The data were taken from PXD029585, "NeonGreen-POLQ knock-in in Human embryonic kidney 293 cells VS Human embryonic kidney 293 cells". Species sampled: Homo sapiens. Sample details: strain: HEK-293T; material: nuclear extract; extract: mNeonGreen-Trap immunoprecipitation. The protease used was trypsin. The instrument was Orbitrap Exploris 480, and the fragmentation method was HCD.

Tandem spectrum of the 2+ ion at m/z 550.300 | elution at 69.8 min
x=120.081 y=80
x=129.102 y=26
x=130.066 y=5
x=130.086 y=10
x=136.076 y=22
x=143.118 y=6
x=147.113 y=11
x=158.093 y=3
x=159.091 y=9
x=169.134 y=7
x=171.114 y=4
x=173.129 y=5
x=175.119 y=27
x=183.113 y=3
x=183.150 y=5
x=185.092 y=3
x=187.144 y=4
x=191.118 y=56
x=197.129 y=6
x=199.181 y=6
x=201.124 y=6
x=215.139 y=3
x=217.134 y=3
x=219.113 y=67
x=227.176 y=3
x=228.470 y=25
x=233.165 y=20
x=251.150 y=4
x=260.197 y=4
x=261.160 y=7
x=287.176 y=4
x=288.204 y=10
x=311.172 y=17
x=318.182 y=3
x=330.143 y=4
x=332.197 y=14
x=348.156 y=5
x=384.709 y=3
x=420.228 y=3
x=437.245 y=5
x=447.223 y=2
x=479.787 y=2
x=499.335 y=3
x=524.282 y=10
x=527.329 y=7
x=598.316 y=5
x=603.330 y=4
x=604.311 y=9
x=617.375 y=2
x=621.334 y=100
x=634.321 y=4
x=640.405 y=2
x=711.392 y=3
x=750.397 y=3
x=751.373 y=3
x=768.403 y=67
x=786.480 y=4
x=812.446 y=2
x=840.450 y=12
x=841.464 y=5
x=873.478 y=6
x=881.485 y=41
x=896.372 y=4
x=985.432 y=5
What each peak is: 120.08 is immonium F | 136.08 is immonium Y | 158.09 is y1-NH3+ | 175.12 is y1+ | 185.09 is internal PS | 191.12 is a2+ | 219.11 is b2+ | 233.17 is internal FI-CO | 261.16 is internal FI | 311.17 is y5++ | 330.14 is internal PSY-H2O | 332.20 is b3+ | 348.16 is internal PSY | 384.71 is y6++ | 420.23 is y3-NH3+ | 447.22 is internal PSYV | 524.28 is y4+ | 603.33 is y5-H2O+ | 604.31 is y5-NH3+ | 621.33 is y5+ | 750.40 is y6-H2O+ | 751.37 is y6-NH3+ | 768.40 is y6+ | 881.49 is y7+
Top hit: AFIFPSYVR, 99%
Theoretical neutral mass: 1098.5862 Da; Matched intensity: 70%; Protein match: Zinc finger protein 564 (ZNF564, Q8TBZ8); Taxon: Homo sapiens; Order not fixed by the main ion series: A1-F2, S6-V8